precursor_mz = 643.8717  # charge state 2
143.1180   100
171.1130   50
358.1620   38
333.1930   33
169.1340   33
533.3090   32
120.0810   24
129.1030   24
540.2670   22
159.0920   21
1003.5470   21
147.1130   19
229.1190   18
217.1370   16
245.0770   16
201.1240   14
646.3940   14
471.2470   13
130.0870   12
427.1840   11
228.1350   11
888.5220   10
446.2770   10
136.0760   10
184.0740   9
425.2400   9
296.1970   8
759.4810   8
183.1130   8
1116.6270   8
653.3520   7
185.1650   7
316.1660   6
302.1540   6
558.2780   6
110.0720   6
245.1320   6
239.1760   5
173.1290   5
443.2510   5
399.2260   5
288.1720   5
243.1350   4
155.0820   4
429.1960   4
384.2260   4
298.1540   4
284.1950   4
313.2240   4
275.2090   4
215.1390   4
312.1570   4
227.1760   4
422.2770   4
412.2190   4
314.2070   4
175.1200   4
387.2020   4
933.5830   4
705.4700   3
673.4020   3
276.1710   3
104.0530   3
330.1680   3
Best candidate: AVIDELISLWK
Confidence in the match: 99%
Modifications: none | Chemical formula: C61H99N13O17 | Error: +0.5 ppm | Explained intensity: 67% | Cleavages seen: 9 of 10 | Measured neutral mass: 1285.729 Da | Residues the ladder does not order: A1-V2
Assignments:
143.1180   100 (a2)
171.1130   50 (b2)
358.1620   38 (internal-IDE)
333.1930   33 (y2)
169.1340   33 (n/a)
533.3090   32 (y4)
120.0810   24 (n/a)
129.1030   24 (y1-H2O)
540.2670   22 (n/a)
159.0920   21 (W immonium)
1003.5470   21 (y8)
147.1130   19 (y1)
229.1190   18 (internal-ID)
217.1370   16 (n/a)
245.0770   16 (internal-DE)
201.1240   14 (internal-IS)
646.3940   14 (y5)
471.2470   13 (internal-IDEL)
130.0870   12 (y1-NH3)
427.1840   11 (n/a)
228.1350   11 (n/a)
888.5220   10 (y7)
446.2770   10 (y3)
136.0760   10 (n/a)
184.0740   9 (n/a)
425.2400   9 (n/a)
296.1970   8 (internal-LIS-H2O)
759.4810   8 (y6)
183.1130   8 (internal-IS-H2O)
1116.6270   8 (y9)
653.3520   7 (n/a)
185.1650   7 (n/a)
316.1660   6 (y2-NH3)
302.1540   6 (n/a)
558.2780   6 (n/a)
110.0720   6 (n/a)
245.1320   6 (n/a)
239.1760   5 (n/a)
173.1290   5 (internal-IS-CO)
443.2510   5 (internal-ELIS)
399.2260   5 (b4)
288.1720   5 (n/a)
243.1350   4 (internal-EL)
155.0820   4 (n/a)
429.1960   4 (n/a)
384.2260   4 (n/a)
298.1540   4 (n/a)
284.1950   4 (b3)
313.2240   4 (n/a)
275.2090   4 (n/a)
215.1390   4 (internal-EL-CO)
312.1570   4 (n/a)
227.1760   4 (internal-LI)
422.2770   4 (n/a)
412.2190   4 (n/a)
314.2070   4 (internal-LIS)
175.1200   4 (n/a)
387.2020   4 (internal-SLW)
933.5830   4 (n/a)
705.4700   3 (n/a)
673.4020   3 (n/a)
276.1710   3 (n/a)
104.0530   3 (n/a)
330.1680   3 (n/a)

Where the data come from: The biological source of the sample is Neurospora crassa. Digest: trypsin. Analysis was carried out on Q Exactive.